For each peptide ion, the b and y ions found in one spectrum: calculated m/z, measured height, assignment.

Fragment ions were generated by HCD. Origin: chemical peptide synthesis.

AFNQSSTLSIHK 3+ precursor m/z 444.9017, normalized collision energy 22
147.113	3	y1+
219.113	18	b2+
242.648	1	y4++
284.172	3	y2+
299.190	1	y5++
333.156	1	b3+
349.713	1	y6++
393.229	1	y7++
397.256	1	y3+
436.745	7	y8++
484.288	11	y4+
500.775	6	y9++
557.796	100	y10++
597.372	6	y5+
631.330	21	y11++
698.420	5	y6+
736.326	1	b7+
785.452	4	y7+
872.484	16	y8+

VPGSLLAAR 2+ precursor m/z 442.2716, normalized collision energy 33
175.119	4	y1+
197.128	5	b2+
246.156	2	y2+
254.150	1	b3+
317.193	8	y3+
341.182	1	b4+
392.737	100	y8++
430.277	13	y4+
454.266	1	b5+
543.361	6	y5+
630.393	11	y6+
687.415	40	y7+
784.468	14	y8+

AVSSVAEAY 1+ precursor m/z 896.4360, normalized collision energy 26
171.113	15	b2+
182.081	8	y1+
253.118	23	y2+
258.145	22	b3+
345.177	68	b4+
382.161	8	y3+
444.245	75	b5+
453.198	21	y4+
515.282	75	b6+
552.266	11	y5+
639.298	6	y6+
644.325	100	b7+
715.362	97	b8+
726.330	12	y7+

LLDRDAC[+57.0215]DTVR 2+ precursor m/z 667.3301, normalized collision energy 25
175.119	44	y1+
227.175	4	b2+
375.235	100	y3+
496.733	78	y8++
498.303	6	b4+
530.740	6	b9++
613.330	26	b5+
650.293	17	y5+
721.330	32	y6+
836.357	12	y7+
959.425	93	b8+
1159.541	27	b10+

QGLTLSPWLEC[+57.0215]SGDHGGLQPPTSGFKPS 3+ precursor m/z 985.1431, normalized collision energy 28
186.087	27	b2+
203.103	19	y2+
299.171	40	b3+
331.198	13	y3+
400.219	13	b4+
459.240	5	y9++
478.266	15	y4+
535.287	4	y5+
600.335	6	b6+
622.320	6	y6+
820.420	9	y8+
914.918	7	y18++
917.473	100	y9+
1035.981	7	y20++
1045.531	4	y10+
1177.547	63	y22++
1215.637	8	y12+
1221.063	32	y23++
1272.658	13	y13+
1277.605	11	y24++
1328.129	10	y25++
1409.717	6	y14+

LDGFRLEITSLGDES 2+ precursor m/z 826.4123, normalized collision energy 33
106.050	11	y1+
229.118	15	b2+
235.092	22	y2+
286.140	37	b3+
350.119	8	y3+
407.141	12	y4+
416.222	6	b7++
472.764	8	b8++
520.225	17	y5+
523.287	7	b9++
566.803	8	b10++
607.257	6	y6+
702.393	10	b6+
708.305	5	y7+
821.389	2	y8+
831.436	100	b7+
944.520	69	b8+
1045.568	51	b9+
1132.600	74	b10+
1219.616	6	y11+
1245.684	49	b11+
1302.705	31	b12+
1417.732	44	b13+
1423.706	5	y13+

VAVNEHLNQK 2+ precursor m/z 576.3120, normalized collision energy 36
147.113	18	y1+
171.113	100	b2+
270.181	7	b3+
275.171	9	y2+
320.182	6	y5++
384.224	2	b4+
384.704	3	y6++
389.214	40	y3+
441.725	21	y7++
491.259	22	y8++
502.298	31	y4+
513.267	4	b5+
526.778	19	y9++
639.357	44	y5+
650.326	11	b6+
763.410	5	b7+
768.400	19	y6+
877.453	5	b8+
882.443	51	y7+
981.511	26	y8+
1005.511	2	b9+
1052.548	13	y9+